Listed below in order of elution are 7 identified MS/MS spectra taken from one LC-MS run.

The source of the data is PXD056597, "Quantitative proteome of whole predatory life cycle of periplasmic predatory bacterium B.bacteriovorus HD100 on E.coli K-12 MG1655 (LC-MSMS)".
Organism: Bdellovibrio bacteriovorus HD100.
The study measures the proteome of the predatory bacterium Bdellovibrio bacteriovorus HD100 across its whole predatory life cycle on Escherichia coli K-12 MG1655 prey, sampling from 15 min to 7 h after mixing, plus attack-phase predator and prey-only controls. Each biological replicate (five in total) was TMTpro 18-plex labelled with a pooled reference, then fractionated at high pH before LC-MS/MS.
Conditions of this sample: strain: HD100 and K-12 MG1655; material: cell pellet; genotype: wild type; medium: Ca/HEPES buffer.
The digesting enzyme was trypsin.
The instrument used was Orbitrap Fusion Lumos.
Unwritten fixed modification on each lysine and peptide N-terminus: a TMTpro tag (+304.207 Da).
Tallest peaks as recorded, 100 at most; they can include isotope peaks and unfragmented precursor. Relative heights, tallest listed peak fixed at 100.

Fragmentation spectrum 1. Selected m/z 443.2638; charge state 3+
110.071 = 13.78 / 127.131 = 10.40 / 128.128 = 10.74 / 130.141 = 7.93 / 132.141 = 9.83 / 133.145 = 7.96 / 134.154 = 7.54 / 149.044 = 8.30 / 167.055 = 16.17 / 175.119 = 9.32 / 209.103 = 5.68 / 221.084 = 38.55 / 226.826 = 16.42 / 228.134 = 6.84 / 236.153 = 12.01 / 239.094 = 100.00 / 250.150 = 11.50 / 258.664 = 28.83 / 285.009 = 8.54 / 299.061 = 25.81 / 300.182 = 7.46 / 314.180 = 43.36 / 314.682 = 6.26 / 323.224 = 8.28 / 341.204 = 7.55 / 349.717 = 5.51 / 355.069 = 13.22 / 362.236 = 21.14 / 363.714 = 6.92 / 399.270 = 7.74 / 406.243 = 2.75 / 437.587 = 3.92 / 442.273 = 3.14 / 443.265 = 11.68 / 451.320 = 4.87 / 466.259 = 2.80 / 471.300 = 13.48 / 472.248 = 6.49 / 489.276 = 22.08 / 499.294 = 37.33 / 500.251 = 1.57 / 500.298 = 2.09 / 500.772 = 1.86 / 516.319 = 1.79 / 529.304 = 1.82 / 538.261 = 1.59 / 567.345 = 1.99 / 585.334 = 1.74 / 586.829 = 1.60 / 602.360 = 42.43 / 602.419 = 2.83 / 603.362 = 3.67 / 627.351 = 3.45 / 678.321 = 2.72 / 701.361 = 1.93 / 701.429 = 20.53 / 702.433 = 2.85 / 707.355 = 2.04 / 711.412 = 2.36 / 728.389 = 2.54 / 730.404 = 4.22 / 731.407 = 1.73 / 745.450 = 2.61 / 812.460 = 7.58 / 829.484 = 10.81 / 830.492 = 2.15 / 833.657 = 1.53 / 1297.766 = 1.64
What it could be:
1. GHQVINLSR - almost certain
PTMs: only the fixed ones
Chemical formula: C51[13C]7H99N17[15N]2O16
Share of listed intensity explained: 51%
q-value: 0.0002
Protein: Short-chain dehydrogenase (Bd0327, Q6MQX5)
Fragment matches: immonium H 110.071; tag reporter 127.131; tag reporter 128.128; tag reporter 130.141; tag reporter 132.141; tag reporter 133.145; tag reporter 134.154; y1+ 175.119; QV internal 228.134; b2++ 250.150; b3++ 314.180; b3++ 13C 314.682; b1+ 362.236; b4++ 363.714; y7-H2O++ 406.243; precursor-NH3+++ 437.587; precursor+++ 443.265; a2+ 471.300; y4-NH3+ 472.248; y4+ 489.276; b2+ 499.294; b2+ 13C 500.298; y5-NH3+ 585.334; y5+ 602.360; y5+ 13C 603.362; b3+ 627.351; y6+ 701.429; y6+ 13C 702.433; y7-NH3+ 812.460; y7+ 829.484; y7+ 13C 830.492

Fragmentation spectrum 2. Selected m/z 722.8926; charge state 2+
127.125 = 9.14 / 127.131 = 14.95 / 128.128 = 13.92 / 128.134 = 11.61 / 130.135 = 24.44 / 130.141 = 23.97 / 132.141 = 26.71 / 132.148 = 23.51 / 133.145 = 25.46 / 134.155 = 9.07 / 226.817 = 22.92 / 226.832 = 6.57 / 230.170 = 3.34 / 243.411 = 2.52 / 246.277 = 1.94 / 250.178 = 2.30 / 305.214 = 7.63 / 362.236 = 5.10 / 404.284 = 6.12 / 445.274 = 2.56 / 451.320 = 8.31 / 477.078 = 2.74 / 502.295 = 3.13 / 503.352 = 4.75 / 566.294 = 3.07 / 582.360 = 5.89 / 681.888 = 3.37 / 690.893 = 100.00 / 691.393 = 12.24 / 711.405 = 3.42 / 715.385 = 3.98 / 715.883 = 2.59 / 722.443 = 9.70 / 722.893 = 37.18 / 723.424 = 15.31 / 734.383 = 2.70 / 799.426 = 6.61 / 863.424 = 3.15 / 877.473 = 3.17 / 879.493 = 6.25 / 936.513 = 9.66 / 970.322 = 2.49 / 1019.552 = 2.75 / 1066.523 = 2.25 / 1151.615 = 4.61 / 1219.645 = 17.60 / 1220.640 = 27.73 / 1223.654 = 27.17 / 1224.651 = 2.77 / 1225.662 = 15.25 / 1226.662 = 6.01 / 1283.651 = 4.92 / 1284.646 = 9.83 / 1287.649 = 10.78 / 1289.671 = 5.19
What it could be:
1. GM(ox)GPAEMK - highly likely
PTMs: oxidation on M2
Chemical formula: C49[13C]14H107N11[15N]4O18S2
Share of listed intensity explained: 64%
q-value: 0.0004
Protein: Serine hydroxymethyltransferase (glyA, Q6MLK1)
Fragment matches: tag reporter 127.125; tag reporter 127.131; tag reporter 128.128; tag reporter 128.134; tag reporter 130.135; tag reporter 130.141; tag reporter 132.141; tag reporter 132.148; tag reporter 133.145; tag reporter 134.155; cleaved tag 305.214; b1+ 362.236; b2-CH4SO+ 445.274; y1+ 451.320; b3-CH4SO+ 502.295; b3+ 566.294; y2+ 582.360; precursor-CH4SO++ 690.893; precursor-CH4SO++ 13C 691.393; y3+ 711.405; precursor++ 722.893; b5+ 734.383; b6-CH4SO+ 799.426; b6+ 863.424; y5+ 879.493; y6+ 936.513; y7-CH4SO+ 1019.552; y7-NH3+ 1066.523

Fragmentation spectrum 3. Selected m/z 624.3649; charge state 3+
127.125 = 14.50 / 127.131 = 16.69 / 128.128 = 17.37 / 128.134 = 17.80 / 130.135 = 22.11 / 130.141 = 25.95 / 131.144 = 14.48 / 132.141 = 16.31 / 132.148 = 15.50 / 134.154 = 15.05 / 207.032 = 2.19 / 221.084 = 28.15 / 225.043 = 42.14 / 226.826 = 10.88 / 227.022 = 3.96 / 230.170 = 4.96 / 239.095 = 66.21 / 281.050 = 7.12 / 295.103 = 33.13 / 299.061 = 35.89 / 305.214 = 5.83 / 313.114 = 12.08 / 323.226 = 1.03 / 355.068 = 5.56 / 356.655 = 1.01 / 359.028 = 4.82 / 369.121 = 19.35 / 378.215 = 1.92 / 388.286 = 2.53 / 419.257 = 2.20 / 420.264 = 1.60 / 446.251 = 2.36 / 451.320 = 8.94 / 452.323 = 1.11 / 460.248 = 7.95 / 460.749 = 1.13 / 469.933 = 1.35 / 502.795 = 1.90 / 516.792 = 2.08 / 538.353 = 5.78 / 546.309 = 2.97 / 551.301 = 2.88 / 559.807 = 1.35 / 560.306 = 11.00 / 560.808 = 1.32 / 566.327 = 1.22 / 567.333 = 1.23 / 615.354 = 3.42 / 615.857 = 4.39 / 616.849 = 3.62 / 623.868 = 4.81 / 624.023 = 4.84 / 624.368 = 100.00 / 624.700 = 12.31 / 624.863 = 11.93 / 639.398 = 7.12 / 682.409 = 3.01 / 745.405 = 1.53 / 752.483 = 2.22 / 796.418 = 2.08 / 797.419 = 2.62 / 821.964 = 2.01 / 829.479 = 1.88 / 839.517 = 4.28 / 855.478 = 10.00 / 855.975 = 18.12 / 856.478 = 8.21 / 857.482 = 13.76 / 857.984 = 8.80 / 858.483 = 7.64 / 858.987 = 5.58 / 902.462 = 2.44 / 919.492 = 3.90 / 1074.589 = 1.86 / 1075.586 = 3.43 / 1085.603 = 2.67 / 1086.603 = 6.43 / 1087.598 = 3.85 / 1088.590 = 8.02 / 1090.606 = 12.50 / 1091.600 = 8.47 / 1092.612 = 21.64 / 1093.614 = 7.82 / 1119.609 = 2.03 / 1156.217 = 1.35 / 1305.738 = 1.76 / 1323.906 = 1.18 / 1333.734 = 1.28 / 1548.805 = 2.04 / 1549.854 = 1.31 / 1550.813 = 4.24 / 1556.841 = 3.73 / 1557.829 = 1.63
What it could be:
1. RNSQEISLTSK - highly likely
PTMs: only the fixed ones
Chemical formula: C67[13C]14H141N19[15N]4O26
Share of listed intensity explained: 42%
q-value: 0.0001
Protein: Putative 2-component transcriptional regulator (Bd2575, Q6MK38)
Fragment matches: tag reporter 127.125; tag reporter 127.131; tag reporter 128.128; tag reporter 128.134; tag reporter 130.135; tag reporter 130.141; tag reporter 131.144; tag reporter 132.141; tag reporter 132.148; tag reporter 134.154; cleaved tag 305.214; y1+ 451.320; y1+ 13C 452.323; b5++ 460.248; b5++ 13C 460.749; b6++ 516.792; y2+ 538.353; b7-H2O++ 551.301; b7++ 560.306; b7++ 13C 560.808; b8++ 616.849; precursor+++ 624.368; precursor+++ 13C 624.700; y3+ 639.398; y4+ 752.483; y5+ 839.517; b5-NH3+ 902.462; b5+ 919.492; b7+ 1119.609; a9+ 1305.738; b9+ 1333.734

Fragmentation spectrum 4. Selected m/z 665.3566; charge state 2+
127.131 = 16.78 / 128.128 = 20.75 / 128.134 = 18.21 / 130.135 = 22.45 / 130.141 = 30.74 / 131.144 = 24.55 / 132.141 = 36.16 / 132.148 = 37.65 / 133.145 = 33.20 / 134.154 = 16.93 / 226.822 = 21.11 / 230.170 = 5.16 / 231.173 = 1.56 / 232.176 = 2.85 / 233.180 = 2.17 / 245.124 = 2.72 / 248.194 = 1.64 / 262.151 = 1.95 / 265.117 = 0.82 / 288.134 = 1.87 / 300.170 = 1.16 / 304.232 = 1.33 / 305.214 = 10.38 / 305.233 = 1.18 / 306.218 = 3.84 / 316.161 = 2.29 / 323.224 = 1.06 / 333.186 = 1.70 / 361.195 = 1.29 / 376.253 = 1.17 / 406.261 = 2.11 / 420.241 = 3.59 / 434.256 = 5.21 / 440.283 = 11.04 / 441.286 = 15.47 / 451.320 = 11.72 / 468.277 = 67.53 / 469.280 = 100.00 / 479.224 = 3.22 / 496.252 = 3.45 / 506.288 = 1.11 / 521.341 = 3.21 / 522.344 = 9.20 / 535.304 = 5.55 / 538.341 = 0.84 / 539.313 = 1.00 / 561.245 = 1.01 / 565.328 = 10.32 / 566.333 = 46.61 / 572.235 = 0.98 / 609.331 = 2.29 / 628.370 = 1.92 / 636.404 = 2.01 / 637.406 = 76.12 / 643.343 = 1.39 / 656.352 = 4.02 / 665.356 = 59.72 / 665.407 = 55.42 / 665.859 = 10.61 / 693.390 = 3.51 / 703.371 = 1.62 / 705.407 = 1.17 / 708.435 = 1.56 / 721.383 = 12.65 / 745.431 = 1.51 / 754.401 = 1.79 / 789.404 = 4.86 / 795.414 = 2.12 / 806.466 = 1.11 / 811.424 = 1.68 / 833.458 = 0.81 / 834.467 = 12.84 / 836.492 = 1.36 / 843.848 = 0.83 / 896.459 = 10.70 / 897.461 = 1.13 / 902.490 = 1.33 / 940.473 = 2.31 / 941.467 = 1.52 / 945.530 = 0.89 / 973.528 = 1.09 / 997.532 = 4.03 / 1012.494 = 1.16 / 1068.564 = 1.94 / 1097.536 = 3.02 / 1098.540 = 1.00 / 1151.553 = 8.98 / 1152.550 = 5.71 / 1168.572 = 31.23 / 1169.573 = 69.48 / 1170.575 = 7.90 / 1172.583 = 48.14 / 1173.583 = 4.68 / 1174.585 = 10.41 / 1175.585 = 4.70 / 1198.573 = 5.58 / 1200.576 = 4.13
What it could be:
1. ETWIYASR - highly likely
PTMs: only the fixed ones
Chemical formula: C55[13C]7H93N13[15N]2O17
Share of listed intensity explained: 38%
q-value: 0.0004
Protein: Uncharacterized protein (Bd1726, Q6MMB0)
Fragment matches: tag reporter 127.131; tag reporter 128.128; tag reporter 128.134; tag reporter 130.135; tag reporter 130.141; tag reporter 131.144; tag reporter 132.141; tag reporter 132.148; tag reporter 133.145; tag reporter 134.154; y2-NH3+ 245.124; y2+ 262.151; cleaved tag 305.214; cleaved tag 13C 306.218; y3-NH3+ 316.161; y3+ 333.186; a1+ 406.261; b1+ 434.256; y4-NH3+ 479.224; y4+ 496.252; b2+ 535.304; y5+ 609.331; precursor-H2O++ 656.352; precursor++ 665.356; precursor++ 13C 665.859; a3+ 693.390; b3-H2O+ 703.371; b3+ 721.383; y6+ 795.414; a4+ 806.466; b4+ 834.467; y7+ 896.459; y7+ 13C 897.461; b5+ 997.532; b6+ 1068.564
Probable second peptide in the scan: DPSQGLAGQQAWK/3 at m/z 665.37, with y1+ 451.320; y3+ 708.435; b5+ 789.404; y4+ 836.492; b6+ 902.490; b7+ 973.528

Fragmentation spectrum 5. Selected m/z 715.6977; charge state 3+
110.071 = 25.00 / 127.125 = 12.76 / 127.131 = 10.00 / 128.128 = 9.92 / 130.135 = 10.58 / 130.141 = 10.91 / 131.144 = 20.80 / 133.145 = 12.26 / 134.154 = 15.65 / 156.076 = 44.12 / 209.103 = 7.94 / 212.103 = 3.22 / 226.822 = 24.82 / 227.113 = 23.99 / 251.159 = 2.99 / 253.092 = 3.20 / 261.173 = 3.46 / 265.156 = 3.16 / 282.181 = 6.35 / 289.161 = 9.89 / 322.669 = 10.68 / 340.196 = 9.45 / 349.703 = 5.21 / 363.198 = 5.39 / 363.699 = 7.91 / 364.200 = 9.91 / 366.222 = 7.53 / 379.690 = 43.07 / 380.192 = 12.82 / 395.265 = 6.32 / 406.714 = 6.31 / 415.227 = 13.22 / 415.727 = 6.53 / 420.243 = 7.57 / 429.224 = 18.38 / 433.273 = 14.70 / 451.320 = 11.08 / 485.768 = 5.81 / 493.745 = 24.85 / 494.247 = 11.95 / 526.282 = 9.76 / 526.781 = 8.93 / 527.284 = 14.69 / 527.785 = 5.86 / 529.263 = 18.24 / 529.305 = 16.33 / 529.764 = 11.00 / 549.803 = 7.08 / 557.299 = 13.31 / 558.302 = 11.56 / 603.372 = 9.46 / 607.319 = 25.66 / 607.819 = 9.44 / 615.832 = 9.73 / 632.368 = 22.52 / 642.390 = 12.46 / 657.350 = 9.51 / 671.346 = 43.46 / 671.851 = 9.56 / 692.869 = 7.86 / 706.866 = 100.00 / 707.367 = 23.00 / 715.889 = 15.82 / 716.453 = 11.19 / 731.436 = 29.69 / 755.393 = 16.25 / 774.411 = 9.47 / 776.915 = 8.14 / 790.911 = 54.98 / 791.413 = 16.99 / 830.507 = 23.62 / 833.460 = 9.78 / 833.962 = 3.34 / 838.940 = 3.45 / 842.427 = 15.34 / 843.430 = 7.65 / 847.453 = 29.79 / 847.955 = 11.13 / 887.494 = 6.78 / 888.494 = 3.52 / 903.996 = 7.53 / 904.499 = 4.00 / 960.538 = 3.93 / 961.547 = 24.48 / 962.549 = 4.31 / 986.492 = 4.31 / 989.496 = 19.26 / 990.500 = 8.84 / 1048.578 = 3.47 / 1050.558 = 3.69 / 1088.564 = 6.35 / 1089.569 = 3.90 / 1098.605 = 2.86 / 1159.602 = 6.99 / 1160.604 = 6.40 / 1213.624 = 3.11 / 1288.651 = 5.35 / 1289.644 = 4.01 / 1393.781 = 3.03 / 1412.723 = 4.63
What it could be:
1. HSDNVEAVFSMAQIHR - almost certain
PTMs: only the fixed ones
Chemical formula: C86[13C]7H146N26[15N]2O28S
Share of listed intensity explained: 31%
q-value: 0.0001
Protein: Adventurous gliding motility protein U (B9G79_14345, A0A1Z3NB59)
Fragment matches: immonium H 110.071; tag reporter 127.125; tag reporter 127.131; tag reporter 128.128; tag reporter 130.135; tag reporter 130.141; tag reporter 131.144; tag reporter 133.145; tag reporter 134.154; b2++ 265.156; b3++ 322.669; b4++ 379.690; b4++ 13C 380.192; b5++ 429.224; b6++ 493.745; b6++ 13C 494.247; b7++ 529.263; b2+ 529.305; b7++ 13C 529.764; y6+ 755.393; y7+ 842.427; y7+ 13C 843.430; b6+ 986.492; y8+ 989.496; y8+ 13C 990.500; y9+ 1088.564; y9+ 13C 1089.569; y10+ 1159.602; y10+ 13C 1160.604; y11+ 1288.651; y11+ 13C 1289.644

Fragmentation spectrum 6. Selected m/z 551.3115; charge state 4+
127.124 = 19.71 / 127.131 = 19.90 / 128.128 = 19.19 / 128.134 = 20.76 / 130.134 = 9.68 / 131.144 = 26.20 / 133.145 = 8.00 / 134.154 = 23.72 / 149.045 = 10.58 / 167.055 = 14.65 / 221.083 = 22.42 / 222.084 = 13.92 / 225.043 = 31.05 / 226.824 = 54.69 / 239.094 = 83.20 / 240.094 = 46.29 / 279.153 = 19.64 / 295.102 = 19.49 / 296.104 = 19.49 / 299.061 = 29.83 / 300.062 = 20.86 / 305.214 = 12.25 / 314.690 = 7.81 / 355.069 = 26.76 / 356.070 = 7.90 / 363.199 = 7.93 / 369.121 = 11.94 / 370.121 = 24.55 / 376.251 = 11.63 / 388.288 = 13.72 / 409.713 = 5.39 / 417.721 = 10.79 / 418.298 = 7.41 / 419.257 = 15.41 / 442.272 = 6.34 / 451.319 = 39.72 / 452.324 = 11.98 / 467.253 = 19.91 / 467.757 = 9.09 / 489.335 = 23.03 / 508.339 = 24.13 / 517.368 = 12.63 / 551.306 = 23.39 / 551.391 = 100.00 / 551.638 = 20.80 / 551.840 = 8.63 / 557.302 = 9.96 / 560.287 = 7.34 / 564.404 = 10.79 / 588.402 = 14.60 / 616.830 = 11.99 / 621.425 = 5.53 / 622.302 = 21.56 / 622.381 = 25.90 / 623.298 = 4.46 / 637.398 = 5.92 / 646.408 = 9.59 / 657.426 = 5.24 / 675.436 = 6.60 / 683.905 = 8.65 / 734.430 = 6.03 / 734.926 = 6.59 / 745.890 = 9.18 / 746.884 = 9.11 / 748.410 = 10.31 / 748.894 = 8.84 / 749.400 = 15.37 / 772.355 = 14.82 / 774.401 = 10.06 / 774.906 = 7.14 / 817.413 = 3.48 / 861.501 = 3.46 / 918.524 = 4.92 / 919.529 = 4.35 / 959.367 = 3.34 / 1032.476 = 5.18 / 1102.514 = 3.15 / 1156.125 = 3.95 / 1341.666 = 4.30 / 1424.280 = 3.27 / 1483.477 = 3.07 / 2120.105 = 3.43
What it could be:
1. ALVSADGLEYGTVGGGK - almost certain
PTMs: only the fixed ones
Chemical formula: C85[13C]14H162N20[15N]4O31
Share of listed intensity explained: 26%
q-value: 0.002
Protein: Putative xanthine dehydrogenase accessory factor (XdhC, Q6MJY1)
Fragment matches: tag reporter 127.124; tag reporter 127.131; tag reporter 128.128; tag reporter 128.134; tag reporter 130.134; tag reporter 131.144; tag reporter 133.145; tag reporter 134.154; cleaved tag 305.214; b1+ 376.251; y1+ 451.319; y1+ 13C 452.324; b2+ 489.335; y2+ 508.339; b3+ 588.402; y4+ 622.381; b4-H2O+ 657.426; b4+ 675.436; b6+ 861.501; b7+ 918.524; b7+ 13C 919.529

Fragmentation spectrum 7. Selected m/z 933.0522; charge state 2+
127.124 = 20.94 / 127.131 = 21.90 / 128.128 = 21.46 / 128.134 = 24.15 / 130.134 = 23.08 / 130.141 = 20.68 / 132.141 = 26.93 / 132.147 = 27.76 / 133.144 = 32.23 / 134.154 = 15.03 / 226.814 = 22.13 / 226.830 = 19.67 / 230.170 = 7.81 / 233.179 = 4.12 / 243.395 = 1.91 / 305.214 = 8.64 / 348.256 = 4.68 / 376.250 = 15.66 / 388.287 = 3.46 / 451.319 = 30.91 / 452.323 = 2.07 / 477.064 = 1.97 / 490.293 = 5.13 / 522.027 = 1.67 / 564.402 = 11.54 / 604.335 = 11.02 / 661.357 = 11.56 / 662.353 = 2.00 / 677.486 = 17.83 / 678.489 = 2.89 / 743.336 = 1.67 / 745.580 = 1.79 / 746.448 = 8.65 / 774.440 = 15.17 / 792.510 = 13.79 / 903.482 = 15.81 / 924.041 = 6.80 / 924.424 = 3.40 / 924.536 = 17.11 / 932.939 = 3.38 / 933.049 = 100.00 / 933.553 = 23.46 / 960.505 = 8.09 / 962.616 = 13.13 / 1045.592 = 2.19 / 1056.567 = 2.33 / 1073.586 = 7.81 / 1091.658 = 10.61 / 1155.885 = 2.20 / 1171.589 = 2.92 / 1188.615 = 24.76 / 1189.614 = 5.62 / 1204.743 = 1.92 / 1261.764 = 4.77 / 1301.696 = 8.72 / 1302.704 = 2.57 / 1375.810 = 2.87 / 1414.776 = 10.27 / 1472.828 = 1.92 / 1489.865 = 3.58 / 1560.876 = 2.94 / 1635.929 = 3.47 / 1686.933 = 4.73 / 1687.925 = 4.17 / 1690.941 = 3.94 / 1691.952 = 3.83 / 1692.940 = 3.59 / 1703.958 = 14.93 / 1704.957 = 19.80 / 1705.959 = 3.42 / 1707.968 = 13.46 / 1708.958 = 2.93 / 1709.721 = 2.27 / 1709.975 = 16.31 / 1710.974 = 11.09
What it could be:
1. ANNGIEGIDLLK - almost certain
PTMs: only the fixed ones
Chemical formula: C70[13C]14H143N17[15N]4O25
Share of listed intensity explained: 78%
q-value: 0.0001
Protein: Putative response regulatory protein (Bd1347, Q6MNB3)
Fragment matches: tag reporter 127.124; tag reporter 127.131; tag reporter 128.128; tag reporter 128.134; tag reporter 130.134; tag reporter 130.141; tag reporter 132.141; tag reporter 132.147; tag reporter 133.144; tag reporter 134.154; cleaved tag 305.214; a1+ 348.256; b1+ 376.250; y1+ 451.319; y1+ 13C 452.323; b2+ 490.293; y2+ 564.402; b3+ 604.335; b4+ 661.357; y3+ 677.486; y3+ 13C 678.489; a5+ 746.448; b5+ 774.440; y4+ 792.510; b6+ 903.482; precursor-H2O++ 924.041; precursor-NH3++ 924.536; precursor++ 933.049; precursor++ 13C 933.553; b7+ 960.505; y6+ 962.616; a8+ 1045.592; b8-NH3+ 1056.567; b8+ 1073.586; y7+ 1091.658; b9-NH3+ 1171.589; b9+ 1188.615; b9+ 13C 1189.614; y8+ 1204.743; y9+ 1261.764; b10+ 1301.696; b10+ 13C 1302.704; y10+ 1375.810; b11+ 1414.776; y11-NH3+ 1472.828